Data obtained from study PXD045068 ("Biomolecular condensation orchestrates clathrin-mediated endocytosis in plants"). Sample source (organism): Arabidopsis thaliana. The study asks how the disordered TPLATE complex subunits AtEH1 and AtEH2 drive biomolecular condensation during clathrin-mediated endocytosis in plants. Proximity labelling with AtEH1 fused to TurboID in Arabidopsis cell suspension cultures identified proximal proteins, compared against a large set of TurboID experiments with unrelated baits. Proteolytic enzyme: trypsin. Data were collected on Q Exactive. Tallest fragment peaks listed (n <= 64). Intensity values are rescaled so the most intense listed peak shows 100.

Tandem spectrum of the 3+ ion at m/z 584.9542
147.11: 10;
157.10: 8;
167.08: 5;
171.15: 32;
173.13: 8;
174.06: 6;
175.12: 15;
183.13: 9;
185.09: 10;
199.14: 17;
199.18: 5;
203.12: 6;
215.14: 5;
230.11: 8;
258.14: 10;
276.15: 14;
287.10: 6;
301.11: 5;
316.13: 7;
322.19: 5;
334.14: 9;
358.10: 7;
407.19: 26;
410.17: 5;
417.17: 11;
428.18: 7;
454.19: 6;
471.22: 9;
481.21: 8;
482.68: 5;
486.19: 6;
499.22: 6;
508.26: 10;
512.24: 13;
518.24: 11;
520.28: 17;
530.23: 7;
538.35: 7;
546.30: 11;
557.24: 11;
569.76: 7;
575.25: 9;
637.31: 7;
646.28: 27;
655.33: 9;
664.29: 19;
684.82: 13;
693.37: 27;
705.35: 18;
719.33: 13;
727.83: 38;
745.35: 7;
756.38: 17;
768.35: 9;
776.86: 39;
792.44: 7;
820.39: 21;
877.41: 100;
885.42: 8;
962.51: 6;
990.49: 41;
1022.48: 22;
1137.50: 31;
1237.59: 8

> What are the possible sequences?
{"ESAFSAAVLGDNALMEK": "99%"}

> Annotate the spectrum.
y1 at 147.11, internal-SAA at 230.11, y2-H2O at 258.14, y2 at 276.15, internal-GDN at 287.10, internal-DNA at 301.11, y3 at 407.19, b4-H2O at 417.17, y4 at 520.28, b6-H2O at 575.25, b7-H2O at 646.28, b7 at 664.29, y6 at 705.35, b8-H2O at 745.35, y7 at 820.39, y8 at 877.41, y9 at 990.49

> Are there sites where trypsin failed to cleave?
Count: 0.

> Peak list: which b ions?
b7.

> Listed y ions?
y1, y2, y3, y4, y6, y7, y8 and y9.